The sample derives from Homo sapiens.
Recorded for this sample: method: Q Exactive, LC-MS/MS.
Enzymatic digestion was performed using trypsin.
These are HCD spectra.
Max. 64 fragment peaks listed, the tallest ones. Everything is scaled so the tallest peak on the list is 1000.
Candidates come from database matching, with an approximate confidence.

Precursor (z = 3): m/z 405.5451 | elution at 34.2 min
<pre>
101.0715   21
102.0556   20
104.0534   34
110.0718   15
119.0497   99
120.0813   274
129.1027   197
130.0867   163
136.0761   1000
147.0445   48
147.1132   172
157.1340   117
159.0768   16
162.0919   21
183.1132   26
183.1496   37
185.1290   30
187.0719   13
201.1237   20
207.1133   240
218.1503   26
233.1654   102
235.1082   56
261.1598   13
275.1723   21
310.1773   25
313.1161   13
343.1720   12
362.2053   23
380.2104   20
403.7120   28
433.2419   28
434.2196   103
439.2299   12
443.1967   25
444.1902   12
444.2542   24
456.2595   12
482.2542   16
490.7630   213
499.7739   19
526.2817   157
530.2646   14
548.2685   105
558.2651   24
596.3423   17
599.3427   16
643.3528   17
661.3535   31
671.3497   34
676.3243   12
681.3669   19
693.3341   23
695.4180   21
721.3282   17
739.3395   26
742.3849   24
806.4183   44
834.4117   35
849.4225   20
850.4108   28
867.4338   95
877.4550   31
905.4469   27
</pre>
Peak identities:
- y1 +K, 147.11
- y2 +Y, 310.18
- y5 +RQS, 681.37
- y7 +GE, 867.43
- y7++, 434.22
- y8++ +L, 490.76
- y9++ +A, 526.28
- b2 +YA, 235.11
- b8, 905.45
- y1-H2O, 129.10
- y1-NH3, 130.09
- y7-H2O, 849.42
- y7-NH3, 850.41
- y8-NH3++, 482.25
- a2, 207.11
- a8, 877.46
- internal-AL-CO, 157.13
- internal-GE-CO, 159.08
- internal-AL, 185.13
- internal-GE, 187.07
- internal-GER, 343.17
- internal-LGER, 456.26
- immonium Q, 101.07
- immonium E, 102.06
- immonium Y, 136.08
ID: YALGERQSYK
Conf.: firm
Modifications: none | Elemental formula: C54H83N15O17 | Calculated mass: 1213.6091 Da | Precursor error: +3.6 ppm | Backbone bonds with an ion: 6 of 9 | Protein match: Leukotriene A-4 hydrolase (LTA4H, P09960) | Neutral mass: 1213.613 Da